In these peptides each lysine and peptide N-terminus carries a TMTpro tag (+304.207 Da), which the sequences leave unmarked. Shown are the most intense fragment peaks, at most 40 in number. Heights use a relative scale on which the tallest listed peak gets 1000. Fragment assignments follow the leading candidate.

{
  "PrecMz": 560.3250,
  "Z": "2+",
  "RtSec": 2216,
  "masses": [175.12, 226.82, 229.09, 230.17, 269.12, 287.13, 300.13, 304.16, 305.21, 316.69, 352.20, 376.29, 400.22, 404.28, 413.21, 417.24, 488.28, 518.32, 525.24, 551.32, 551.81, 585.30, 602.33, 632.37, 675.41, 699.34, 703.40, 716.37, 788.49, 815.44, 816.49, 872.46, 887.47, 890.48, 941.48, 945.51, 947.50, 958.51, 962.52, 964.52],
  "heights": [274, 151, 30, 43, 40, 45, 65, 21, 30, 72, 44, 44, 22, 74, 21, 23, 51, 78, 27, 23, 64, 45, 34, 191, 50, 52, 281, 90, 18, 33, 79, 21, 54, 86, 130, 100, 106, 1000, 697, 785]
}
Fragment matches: y_1 (175.12); y_2-NH3 (287.13); int. NNA (300.13); y_2 (304.16); intact tag (305.21); a_1 (376.29); y_3-NH3 (400.22); b_1 (404.28); int. NNAI (413.21); y_3 (417.24); y_4 (488.28); b_2 (518.32); precursor-H2O²⁺ (551.32); precursor-NH3²⁺ (551.81); y_5-NH3 (585.30); y_5 (602.33); b_3 (632.37); a_4 (675.41); y_6-NH3 (699.34); b_4 (703.40); y_6 (716.37); a_5 (788.49); b_5 (816.49)
Likeliest peptide: VNNAIER
Certainty: very strong
Calculated monoisotopic mass: 1118.6369 Da; Matched intensity: 33%; Backbone bonds with an ion: 6 of 6; Observed mass: 1118.635 Da; Order not fixed by the main ion series: none

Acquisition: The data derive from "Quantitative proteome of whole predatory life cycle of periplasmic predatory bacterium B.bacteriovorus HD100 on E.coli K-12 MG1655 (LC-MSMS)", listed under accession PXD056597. organism=Bdellovibrio bacteriovorus HD100. Sample details: strain: HD100 and K-12 MG1655; material: cell pellet; genotype: wild type; medium: Ca/HEPES buffer. Proteins were cut into peptides with trypsin. Which instrument? Orbitrap Fusion Lumos.